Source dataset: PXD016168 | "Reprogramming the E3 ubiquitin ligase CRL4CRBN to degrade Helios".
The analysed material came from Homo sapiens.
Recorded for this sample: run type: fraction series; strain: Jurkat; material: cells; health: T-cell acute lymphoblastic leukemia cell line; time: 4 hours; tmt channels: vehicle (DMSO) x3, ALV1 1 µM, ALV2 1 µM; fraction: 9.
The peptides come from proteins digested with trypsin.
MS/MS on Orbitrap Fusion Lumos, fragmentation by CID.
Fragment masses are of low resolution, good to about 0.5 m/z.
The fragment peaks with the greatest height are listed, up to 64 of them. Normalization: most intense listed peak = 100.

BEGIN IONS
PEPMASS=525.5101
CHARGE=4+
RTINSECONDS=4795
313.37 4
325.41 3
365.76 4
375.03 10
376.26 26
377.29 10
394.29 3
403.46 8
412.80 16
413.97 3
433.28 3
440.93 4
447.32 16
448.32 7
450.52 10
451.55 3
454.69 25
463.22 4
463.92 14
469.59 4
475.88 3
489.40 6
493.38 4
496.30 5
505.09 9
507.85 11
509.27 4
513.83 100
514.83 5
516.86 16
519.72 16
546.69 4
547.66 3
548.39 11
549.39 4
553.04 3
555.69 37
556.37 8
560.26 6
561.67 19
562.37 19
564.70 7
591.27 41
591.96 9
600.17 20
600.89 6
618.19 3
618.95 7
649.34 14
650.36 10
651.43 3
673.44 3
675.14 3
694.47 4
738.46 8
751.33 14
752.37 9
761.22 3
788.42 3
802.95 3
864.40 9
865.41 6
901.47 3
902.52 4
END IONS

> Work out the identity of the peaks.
{"751.33": "y6", "376.26": "y6^2", "864.40": "y7 +L", "489.40": "y8^2 +I", "496.30": "b2 +[TMT6plex]-EH", "561.67": "b7^2", "375.03": "b7^3", "412.80": "b8^3 +I", "450.52": "b9^3 +L", "507.85": "b11^3 +GD", "865.41": "y7 isotope"}

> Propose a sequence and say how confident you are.
[TMT6plex]-EHESLC[Carbamidomethyl]HILGDFQRE
Probability: 99%

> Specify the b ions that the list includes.
b2, b7, b8, b9 and b11.

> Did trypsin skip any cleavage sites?
1 missed, following R14.

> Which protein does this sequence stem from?
DNA replication ATP-dependent helicase/nuclease DNA2 (DNA2, P51530), residues 1046 to 1060.